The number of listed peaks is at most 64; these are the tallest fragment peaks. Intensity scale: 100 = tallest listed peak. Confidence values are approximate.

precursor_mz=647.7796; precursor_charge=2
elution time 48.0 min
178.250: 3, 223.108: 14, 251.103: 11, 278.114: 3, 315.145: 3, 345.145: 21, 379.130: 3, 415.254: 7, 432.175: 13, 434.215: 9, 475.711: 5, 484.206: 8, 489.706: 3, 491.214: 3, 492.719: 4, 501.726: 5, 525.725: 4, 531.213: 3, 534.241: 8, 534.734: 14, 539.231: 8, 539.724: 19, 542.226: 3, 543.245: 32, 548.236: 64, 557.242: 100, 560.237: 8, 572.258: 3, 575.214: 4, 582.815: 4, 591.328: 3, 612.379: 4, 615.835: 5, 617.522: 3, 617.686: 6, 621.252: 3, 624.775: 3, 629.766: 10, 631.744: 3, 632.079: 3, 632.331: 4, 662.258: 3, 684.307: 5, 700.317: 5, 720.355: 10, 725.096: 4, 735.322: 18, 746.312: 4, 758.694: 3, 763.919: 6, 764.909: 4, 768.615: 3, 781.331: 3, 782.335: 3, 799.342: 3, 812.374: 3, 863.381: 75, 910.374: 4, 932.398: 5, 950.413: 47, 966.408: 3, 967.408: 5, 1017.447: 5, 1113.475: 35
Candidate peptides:
1. YNRDWQSYY, 99%
Formula: C60H75N15O18; Mass error: +2.5 ppm; Matched intensity: 65%; Bond coverage: 7 of 8; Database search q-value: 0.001; Protein match: Heterogeneous nuclear ribonucleoprotein U-like protein 2 (HNRNPUL2, Q1KMD3); Precursor neutral mass: 1293.545 Da; Order not fixed by the main ion series: Y1-N2
Labelled peaks: int. SY-CO (223.108), int. SY (251.103), b2 (278.114), int. WQ (315.145), y2 (345.145), y3 (432.175), b3 (434.215), b7^2 (475.711), y4-H2O (542.226), b8-H2O^2 (548.236), b8^2 (557.242), y4 (560.237), int. NRDW (572.258), b5 (735.322), y5 (746.312), b6 (863.381), b7-H2O (932.398), b7 (950.413), y7 (1017.447), b8 (1113.475)

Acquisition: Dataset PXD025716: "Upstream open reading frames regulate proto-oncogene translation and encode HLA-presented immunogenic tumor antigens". Species of origin: Homo sapiens. Digestion protocol: none (no protease). Dissociation method: CID.